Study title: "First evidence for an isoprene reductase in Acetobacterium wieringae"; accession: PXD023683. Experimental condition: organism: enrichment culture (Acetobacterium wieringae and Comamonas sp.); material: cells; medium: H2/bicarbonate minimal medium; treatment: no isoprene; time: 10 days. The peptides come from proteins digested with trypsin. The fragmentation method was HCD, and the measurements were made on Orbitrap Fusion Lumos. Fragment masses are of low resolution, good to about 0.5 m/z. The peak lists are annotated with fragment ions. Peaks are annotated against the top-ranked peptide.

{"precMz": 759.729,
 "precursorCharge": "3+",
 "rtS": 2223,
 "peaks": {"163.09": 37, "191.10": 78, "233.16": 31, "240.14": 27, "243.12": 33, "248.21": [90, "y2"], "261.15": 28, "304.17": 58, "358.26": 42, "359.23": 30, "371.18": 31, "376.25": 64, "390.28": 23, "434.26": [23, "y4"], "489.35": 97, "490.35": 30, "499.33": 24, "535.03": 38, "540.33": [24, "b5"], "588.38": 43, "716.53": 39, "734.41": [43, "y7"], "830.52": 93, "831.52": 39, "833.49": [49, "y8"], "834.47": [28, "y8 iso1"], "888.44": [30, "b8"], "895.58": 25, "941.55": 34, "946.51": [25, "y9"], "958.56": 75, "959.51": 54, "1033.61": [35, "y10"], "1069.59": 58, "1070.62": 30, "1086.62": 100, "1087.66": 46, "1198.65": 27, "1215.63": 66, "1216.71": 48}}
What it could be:
- QVAQIYQGINESLVNSVDATK 0.90
Molecular formula: C98H161N27O35
Calculated monoisotopic mass: 2276.1648 Da
Cleavages seen: 8 of 20
Stretches of unproven order: Q1-I5, Y6-G8, I9-E11, N15-V17, D18-A19, T20-K21